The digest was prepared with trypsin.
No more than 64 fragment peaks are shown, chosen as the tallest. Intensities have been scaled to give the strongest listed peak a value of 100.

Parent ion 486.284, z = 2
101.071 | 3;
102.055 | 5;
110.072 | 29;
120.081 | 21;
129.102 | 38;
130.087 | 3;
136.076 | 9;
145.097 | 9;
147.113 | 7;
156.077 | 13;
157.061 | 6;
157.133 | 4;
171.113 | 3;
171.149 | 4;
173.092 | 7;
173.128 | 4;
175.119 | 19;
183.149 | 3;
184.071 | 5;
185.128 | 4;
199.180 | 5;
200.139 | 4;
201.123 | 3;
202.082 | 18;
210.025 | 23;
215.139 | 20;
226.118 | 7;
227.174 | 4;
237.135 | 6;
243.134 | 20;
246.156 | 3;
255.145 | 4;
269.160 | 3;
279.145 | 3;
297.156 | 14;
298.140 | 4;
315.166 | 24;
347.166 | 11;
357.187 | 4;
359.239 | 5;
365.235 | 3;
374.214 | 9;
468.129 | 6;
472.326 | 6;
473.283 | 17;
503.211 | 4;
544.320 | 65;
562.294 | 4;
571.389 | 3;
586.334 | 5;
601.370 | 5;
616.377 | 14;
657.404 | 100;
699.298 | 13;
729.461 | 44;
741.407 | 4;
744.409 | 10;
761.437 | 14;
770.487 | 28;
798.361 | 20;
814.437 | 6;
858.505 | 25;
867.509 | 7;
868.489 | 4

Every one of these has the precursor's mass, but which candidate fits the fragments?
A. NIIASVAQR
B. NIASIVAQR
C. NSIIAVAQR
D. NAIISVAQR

C; NSIIAVAQR.

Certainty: 0.99
Ions assigned:
  101.071 imm Q
  175.119 y1
  184.071 b2-H2O
  202.082 b2
  297.156 b3-H2O
  298.140 b3-NH3
  315.166 b3
  357.187 y3-NH3
  374.214 y3
  473.283 y4
  544.320 y5
  657.404 y6
  770.487 y7